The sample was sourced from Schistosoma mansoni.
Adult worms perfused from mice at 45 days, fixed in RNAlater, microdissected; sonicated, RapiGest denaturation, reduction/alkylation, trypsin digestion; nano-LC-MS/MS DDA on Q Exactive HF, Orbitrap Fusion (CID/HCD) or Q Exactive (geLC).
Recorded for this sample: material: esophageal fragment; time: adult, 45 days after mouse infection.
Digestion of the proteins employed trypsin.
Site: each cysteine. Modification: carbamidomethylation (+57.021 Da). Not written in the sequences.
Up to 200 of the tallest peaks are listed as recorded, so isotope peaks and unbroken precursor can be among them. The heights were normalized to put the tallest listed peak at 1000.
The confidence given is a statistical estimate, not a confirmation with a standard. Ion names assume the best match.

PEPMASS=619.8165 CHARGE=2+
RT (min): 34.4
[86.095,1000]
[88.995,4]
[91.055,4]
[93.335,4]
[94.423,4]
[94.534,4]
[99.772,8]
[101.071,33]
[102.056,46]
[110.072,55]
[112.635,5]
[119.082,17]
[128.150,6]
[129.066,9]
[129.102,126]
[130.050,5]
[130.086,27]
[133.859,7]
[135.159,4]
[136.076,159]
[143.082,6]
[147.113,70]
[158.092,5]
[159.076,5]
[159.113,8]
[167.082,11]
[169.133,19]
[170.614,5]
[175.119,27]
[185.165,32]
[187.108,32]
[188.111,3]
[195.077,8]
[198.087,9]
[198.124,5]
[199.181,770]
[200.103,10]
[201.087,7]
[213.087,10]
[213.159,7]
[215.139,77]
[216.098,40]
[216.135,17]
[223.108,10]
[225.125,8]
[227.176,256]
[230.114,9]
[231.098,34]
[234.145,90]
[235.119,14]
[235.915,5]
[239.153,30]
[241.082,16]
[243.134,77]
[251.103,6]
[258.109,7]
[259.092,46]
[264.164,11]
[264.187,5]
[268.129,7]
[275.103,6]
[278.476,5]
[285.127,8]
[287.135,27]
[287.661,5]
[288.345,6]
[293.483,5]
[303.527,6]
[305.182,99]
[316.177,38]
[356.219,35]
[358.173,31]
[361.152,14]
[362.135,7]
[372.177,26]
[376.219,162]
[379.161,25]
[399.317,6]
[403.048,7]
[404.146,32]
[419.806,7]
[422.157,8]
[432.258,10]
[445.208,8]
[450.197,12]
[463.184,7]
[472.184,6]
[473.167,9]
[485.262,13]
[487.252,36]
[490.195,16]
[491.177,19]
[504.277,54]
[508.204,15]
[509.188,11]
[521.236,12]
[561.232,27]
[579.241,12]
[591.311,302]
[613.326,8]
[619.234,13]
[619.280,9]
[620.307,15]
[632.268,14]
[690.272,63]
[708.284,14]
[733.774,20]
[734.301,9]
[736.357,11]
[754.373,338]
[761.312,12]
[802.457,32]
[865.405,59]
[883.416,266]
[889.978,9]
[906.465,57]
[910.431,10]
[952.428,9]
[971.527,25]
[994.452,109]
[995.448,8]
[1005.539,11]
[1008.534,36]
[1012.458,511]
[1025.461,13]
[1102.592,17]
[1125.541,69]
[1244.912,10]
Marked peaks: 147.113 y1, 234.145 y2, 305.182 y3, 376.219 y4, 504.277 y5, 591.311 y6, 754.373 y7, 883.416 y8, 1012.458 y9, 1125.541 y10, 227.176 b2, 356.219 b3, 485.262 b4, 129.102 y1-H2O, 130.086 y1-NH3, 216.135 y2-H2O, 487.252 y5-NH3, 736.357 y7-H2O, 865.405 y8-H2O, 994.452 y9-H2O, 199.181 a2, 143.082 internal AA, 159.076 internal AS, 198.087 internal SQ-H2O, 200.103 internal QA, 215.139 internal LE-CO, 216.098 internal SQ, 223.108 internal YS-CO, 225.125 internal LE-H2O, 230.114 internal AAS, 231.098 internal EE-CO, 241.082 internal EE-H2O, 243.134 internal LE, 251.103 internal YS, 259.092 internal EE, 287.135 internal SQA, 358.173 internal SQAA, 361.152 internal YSQ-H2O, 372.177 internal LEE, 379.161 internal YSQ, 404.146 internal EEY-H2O, 422.157 internal EEY, 450.197 internal YSQA, 508.204 internal EYSQ, 509.188 internal EEYS, 86.095 L/I immonium, 101.071 Q immonium, 102.056 E immonium, 136.076 Y immonium, 995.448 y9-H2O M+1
Putative peptide: LLEEYSQAASK (prob. 99%)
Modified residues: none
Theoretical neutral mass: 1237.6190 Da
Share of listed intensity explained: 83%
Order taken from the database: none